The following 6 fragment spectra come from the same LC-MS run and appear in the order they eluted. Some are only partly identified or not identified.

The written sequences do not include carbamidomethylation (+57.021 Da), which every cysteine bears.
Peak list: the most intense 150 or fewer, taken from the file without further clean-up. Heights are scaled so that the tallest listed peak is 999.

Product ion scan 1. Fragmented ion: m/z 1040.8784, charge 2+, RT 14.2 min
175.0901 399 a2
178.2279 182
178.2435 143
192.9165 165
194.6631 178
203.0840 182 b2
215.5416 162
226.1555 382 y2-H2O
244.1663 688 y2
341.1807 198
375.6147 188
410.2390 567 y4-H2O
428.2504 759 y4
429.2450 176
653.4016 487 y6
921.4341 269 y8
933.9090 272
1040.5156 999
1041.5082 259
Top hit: AMGDEDSGDS[Phospho]DTS[Phospho]PKPSPK
Probability correct: 0.35
Other candidates: AMGDEDS[Phospho]GDSDTS[Phospho]PKPSPK - 0.35; AMGDEDSGDSDT[Phospho]S[Phospho]PKPSPK - 0.05

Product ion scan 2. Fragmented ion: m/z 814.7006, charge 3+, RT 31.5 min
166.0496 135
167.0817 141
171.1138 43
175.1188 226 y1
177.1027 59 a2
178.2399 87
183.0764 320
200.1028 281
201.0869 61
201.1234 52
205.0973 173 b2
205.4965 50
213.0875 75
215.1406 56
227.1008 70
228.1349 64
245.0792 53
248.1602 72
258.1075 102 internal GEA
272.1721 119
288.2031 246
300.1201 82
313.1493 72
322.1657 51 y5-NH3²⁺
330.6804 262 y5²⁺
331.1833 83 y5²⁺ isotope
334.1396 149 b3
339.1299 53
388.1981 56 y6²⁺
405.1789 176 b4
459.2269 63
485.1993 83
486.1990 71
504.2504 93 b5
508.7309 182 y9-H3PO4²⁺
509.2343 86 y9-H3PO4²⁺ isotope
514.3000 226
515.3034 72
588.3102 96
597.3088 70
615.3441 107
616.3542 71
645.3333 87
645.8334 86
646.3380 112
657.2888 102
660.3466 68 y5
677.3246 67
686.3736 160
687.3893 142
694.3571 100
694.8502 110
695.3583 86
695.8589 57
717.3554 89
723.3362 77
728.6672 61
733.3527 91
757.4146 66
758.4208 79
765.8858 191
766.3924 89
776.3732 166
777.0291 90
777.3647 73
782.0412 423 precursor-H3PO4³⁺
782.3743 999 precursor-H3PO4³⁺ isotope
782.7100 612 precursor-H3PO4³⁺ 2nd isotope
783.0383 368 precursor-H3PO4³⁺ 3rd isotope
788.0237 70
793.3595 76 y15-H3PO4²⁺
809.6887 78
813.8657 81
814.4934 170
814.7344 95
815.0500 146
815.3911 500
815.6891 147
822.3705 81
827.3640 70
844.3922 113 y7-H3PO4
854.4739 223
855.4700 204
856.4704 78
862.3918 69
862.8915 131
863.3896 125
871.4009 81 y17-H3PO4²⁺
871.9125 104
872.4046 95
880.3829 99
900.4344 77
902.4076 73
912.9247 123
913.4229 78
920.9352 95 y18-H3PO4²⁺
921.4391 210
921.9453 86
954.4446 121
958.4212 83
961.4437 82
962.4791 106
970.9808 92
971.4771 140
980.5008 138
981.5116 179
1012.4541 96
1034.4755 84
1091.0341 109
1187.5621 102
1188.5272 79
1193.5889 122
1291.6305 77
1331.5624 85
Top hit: FGEAVVVGRPGSGDGDS[Phospho]DQSRNR
Probability correct: 0.90
Other candidates: FGEAVVVGRPGS[Phospho]GDGDSDQSRNR - 0.10
Formula: C95H153N34O40P | Matched intensity: 31% | Bonds covered: 7 of 22 | From protein: Voltage-dependent R-type calcium channel subunit alpha-1E (Cacna1e, Q61290) | Organism: Mus musculus | Order taken from the database: F1-G2, V6-S17, Q19-N22

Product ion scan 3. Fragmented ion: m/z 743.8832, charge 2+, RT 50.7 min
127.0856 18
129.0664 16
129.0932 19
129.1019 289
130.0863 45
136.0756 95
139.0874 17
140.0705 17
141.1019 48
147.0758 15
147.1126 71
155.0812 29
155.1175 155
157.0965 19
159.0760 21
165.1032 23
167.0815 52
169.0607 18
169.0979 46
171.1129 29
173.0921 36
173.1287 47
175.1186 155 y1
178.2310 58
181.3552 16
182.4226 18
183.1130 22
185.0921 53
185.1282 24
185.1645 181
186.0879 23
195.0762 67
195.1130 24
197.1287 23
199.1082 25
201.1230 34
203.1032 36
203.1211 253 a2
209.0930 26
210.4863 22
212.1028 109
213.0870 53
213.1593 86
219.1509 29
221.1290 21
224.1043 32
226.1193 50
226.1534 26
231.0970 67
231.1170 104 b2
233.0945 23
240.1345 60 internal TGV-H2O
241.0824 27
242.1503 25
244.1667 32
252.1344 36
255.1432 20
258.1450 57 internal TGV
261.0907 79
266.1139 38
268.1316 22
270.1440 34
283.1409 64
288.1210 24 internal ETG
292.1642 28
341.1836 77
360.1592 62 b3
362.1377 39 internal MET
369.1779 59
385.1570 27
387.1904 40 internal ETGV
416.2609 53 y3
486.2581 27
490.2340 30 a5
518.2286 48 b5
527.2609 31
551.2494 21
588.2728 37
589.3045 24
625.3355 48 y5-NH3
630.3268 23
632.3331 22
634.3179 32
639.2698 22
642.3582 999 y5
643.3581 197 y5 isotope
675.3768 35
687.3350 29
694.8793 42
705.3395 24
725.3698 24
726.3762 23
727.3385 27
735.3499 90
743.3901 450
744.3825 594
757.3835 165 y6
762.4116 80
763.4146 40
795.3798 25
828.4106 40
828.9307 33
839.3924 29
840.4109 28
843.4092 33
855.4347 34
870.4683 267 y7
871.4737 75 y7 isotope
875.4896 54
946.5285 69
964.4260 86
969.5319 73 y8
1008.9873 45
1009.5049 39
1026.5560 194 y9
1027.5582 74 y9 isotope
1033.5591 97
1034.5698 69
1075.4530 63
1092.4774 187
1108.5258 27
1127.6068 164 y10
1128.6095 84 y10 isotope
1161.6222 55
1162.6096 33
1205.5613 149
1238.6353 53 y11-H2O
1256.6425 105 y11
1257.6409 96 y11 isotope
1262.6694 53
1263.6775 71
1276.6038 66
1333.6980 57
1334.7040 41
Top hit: VMETGVIDPEIQR
Probability correct: 0.99
Other candidates: none in contention
Formula: C63H107N17O22S | Matched intensity: 37% | Bonds covered: 9 of 12 | From protein: Contactin-associated protein 1 (Cntnap1, O54991) | Organism: Mus musculus | Order taken from the database: V1-M2, P9-E10, I11-Q12

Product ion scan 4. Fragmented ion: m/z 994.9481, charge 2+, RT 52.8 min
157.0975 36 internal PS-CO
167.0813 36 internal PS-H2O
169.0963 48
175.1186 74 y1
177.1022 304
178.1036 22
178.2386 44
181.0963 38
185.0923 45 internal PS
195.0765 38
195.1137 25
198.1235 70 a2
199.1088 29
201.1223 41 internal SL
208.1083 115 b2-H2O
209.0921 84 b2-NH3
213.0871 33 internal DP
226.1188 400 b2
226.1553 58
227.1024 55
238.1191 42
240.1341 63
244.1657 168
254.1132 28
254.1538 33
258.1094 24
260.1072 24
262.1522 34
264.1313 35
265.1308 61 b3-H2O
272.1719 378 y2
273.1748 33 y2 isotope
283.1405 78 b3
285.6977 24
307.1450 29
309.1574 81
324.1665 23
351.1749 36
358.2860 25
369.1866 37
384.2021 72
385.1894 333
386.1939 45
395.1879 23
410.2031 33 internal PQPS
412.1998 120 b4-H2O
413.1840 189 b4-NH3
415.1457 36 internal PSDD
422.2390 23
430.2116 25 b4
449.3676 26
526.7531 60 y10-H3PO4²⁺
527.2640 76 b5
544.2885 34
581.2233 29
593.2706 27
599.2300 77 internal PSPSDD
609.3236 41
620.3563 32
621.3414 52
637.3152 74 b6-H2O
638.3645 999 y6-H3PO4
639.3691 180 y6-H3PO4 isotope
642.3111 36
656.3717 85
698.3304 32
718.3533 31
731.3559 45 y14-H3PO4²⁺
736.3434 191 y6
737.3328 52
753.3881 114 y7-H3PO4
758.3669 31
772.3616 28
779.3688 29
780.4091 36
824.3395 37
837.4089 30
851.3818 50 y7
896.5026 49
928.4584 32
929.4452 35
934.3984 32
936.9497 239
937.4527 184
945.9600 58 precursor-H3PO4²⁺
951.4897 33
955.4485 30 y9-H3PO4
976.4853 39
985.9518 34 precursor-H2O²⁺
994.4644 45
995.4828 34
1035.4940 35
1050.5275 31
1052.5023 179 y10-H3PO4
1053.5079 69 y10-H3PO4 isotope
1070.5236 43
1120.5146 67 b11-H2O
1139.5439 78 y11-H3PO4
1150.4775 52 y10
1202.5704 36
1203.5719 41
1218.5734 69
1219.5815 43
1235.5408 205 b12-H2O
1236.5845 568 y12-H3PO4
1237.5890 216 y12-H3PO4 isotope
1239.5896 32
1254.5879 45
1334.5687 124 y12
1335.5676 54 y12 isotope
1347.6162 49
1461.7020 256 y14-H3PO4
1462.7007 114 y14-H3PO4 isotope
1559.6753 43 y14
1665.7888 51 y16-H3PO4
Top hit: QPGFPQPSPSDDPSLS[Phospho]PR
Probability correct: 0.90
Other candidates: QPGFPQPSPSDDPS[Phospho]LSPR - 0.05
Formula: C83H126N23O32P | Matched intensity: 62% | Bonds covered: 10 of 17 | From protein: Protein phosphatase 1 regulatory subunit 14A (Ppp1r14a, Q91VC7) | Organism: Mus musculus | Order taken from the database: Q1-P2, P7-S8, P9-D11, P13-S16

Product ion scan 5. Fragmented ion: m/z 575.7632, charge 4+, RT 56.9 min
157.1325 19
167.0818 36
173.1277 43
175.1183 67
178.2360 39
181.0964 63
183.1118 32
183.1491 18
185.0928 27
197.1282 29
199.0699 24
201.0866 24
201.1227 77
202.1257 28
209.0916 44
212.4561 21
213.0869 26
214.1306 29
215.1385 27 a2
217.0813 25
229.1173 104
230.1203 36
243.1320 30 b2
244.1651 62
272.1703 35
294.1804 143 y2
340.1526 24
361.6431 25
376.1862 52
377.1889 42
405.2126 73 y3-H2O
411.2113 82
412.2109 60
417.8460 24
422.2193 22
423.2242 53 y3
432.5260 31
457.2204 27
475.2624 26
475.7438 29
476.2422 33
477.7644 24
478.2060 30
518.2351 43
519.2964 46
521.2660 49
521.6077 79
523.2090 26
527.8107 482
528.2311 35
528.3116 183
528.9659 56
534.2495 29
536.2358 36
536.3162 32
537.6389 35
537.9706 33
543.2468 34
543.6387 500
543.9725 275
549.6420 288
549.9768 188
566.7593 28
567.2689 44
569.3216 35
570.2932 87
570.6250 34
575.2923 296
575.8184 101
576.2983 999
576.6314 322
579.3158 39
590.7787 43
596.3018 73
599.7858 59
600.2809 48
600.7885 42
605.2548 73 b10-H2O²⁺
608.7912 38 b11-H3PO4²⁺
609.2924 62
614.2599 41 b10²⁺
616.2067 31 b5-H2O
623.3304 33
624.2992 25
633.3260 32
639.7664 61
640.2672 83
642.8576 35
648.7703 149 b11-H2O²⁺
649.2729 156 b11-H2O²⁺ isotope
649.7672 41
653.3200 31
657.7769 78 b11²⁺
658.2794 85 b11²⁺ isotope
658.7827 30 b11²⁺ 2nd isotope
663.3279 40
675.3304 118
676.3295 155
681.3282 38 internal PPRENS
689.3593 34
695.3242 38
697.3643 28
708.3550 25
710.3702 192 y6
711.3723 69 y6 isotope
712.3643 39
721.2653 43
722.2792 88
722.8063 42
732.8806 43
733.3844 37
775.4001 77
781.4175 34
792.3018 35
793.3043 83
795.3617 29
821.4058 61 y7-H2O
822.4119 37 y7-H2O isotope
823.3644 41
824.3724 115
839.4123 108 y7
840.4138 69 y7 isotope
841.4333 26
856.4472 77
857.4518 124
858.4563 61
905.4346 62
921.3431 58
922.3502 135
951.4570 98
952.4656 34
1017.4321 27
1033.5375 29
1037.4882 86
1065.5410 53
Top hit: ELSHS[Phospho]PPRENSFESSLEFK
Probability correct: 0.75
Other candidates: ELS[Phospho]HSPPRENSFESSLEFK - 0.25
From protein: Serine/arginine repetitive matrix protein 2 (Srrm2, Q8BTI8) | Organism: Mus musculus

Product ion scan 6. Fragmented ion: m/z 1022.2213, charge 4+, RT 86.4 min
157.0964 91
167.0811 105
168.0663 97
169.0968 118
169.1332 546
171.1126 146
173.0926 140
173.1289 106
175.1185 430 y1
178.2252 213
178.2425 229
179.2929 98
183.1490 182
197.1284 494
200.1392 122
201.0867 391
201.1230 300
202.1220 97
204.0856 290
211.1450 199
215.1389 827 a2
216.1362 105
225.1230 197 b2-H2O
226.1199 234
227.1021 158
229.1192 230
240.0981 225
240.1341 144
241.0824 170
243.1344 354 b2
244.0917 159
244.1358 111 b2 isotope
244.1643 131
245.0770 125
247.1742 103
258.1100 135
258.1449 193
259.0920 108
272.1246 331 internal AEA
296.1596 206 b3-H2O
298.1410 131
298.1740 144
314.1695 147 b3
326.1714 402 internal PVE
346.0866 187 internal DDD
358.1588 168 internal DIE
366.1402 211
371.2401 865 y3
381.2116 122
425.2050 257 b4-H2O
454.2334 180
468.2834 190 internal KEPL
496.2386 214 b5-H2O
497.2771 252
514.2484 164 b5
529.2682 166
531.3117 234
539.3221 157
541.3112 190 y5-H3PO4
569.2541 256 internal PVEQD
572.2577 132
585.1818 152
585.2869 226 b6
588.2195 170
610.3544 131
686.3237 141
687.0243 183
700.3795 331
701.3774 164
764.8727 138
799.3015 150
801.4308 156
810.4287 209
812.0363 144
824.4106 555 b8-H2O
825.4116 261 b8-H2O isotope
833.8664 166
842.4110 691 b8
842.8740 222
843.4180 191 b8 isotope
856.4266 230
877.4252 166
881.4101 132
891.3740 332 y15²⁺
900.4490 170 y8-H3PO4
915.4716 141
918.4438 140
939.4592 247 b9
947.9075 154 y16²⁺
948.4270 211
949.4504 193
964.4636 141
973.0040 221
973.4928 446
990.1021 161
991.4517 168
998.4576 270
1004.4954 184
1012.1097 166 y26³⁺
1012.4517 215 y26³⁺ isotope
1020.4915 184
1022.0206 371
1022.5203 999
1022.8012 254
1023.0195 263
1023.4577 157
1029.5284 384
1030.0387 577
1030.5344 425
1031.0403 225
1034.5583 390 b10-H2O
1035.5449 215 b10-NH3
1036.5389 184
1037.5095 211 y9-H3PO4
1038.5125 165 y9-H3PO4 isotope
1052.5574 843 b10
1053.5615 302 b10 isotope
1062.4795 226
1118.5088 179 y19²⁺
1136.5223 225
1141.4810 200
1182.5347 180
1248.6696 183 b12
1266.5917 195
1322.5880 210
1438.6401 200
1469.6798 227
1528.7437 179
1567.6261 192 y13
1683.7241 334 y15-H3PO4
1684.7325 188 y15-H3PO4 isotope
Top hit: ELAEAAKEPLPVEQDDDIEVIVDETSDHTEETS[Phospho]PVR
Probability correct: 0.55
Other candidates: ELAEAAKEPLPVEQDDDIEVIVDETSDHTEET[Phospho]SPVR - 0.20; ELAEAAKEPLPVEQDDDIEVIVDETS[Phospho]DHTEETSPVR - 0.05; ELAEAAKEPLPVEQDDDIEVIVDET[Phospho]SDHTEETSPVR - 0.05
From protein: Autophagy-related protein 16-1 (Atg16l1, Q8C0J2) | Organism: Mus musculus

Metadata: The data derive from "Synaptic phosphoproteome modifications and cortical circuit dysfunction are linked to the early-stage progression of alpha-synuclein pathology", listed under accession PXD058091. Origin (species): Mus musculus. The sample: strain: C57; material: sensorimotor cortex homogenate; treatment: monomeric alpha-synuclein (control); time: 3 months post-injection; extract: phosphopeptide enrichment (PolyMAC). Cleavage enzyme: trypsin. Measured on Orbitrap Fusion Lumos (HCD).